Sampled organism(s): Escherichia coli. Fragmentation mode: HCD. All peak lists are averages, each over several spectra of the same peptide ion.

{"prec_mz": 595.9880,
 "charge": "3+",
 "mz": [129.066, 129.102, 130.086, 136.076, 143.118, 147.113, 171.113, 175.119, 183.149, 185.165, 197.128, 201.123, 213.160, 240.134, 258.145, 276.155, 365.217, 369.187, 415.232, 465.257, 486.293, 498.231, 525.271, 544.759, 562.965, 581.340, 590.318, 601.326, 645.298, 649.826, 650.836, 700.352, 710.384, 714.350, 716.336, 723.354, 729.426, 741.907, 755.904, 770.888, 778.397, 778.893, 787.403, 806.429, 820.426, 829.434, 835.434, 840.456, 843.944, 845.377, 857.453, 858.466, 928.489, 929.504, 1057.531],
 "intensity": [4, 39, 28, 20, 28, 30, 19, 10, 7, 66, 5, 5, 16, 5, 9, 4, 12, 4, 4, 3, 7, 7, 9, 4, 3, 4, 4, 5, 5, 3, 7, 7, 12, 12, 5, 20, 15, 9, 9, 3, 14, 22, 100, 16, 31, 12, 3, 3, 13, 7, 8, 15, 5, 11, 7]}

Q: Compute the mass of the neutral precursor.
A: From (m/z − 1.00728) × 3 we get 1784.942 Da.

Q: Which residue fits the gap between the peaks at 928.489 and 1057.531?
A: The spacing of 129.042 matches glutamate (E), whose residue mass is 129.043.

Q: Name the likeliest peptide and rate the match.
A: VLPRDEFAESRPLEK (99%)

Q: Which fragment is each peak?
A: y_13++ (787.403) | a_2 (185.165) | y_1-H2O (129.102) | b_14++ (820.426) | y_1 (147.113) | y_1-NH3 (130.086) | y_13-NH3++ (778.893) | b_2 (213.160) | y_6 (729.426) | y_7 (858.466) | y_13-H2O++ (778.397) | y_14++ (843.944) | b_6 (710.384) | y_6++ (365.217) | y_8 (929.504) | y_2-H2O (258.145) | y_13+++ (525.271) | b_13++ (755.904) | b_7 (857.453) | b_9 (1057.531) | int(PRDE) (498.231) | b_11++ (650.836) | y_4 (486.293) | int(PRDEFA) (716.336) | int(PRDEF) (645.298) | b_8 (928.489) | y_2 (276.155) | int(PRD) (369.187) | b_5 (581.340) | precursor-NH3+++ (590.318) | y_14-NH3++ (835.434) | y_14+++ (562.965) | y_8++ (465.257)